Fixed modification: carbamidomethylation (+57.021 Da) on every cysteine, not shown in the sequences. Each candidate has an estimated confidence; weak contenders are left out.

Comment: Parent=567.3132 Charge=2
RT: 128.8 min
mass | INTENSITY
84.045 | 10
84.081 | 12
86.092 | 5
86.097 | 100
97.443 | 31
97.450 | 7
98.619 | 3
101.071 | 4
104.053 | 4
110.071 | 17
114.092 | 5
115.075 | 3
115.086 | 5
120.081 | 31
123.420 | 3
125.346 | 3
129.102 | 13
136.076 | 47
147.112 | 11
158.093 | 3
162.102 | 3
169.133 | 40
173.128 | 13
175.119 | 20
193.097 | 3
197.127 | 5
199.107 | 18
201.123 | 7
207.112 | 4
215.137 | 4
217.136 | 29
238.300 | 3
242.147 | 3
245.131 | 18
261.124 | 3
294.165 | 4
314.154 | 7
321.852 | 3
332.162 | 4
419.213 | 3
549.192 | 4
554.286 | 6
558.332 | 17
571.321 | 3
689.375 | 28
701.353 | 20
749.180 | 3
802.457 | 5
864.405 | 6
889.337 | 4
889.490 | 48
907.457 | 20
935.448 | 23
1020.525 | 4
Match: LMSIMGNVLR
Chance of being right: 0.99
Mods: none; Molecular formula: C48H88N14O13S2; Calculated monoisotopic mass: 1132.6097 Da; Bond coverage: 6 of 9; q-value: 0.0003; Residues the ladder does not order: G6-L9
Matched peaks:
86.10,imm(L/I)
889.49,y8
217.14,a2
689.38,y6
175.12,y1
245.13,b2
558.33,y5
173.13,SI-CO internal
314.15,b3-H2O
201.12,SI internal
802.46,y7
104.05,imm(M)
332.16,b3
1020.53,y9
158.09,y1-NH3

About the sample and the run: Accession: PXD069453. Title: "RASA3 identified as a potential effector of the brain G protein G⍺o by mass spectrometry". organism=Mus musculus. Experimental condition: material: whole brain lysate immunoprecipitate; treatment: anti-Gαo IP, GDP; dose: 100 µM nucleotide; extract: gel plug in-gel tryptic digest. Proteolysis was carried out with trypsin. Instrument = Q Exactive Plus; fragmentation = HCD.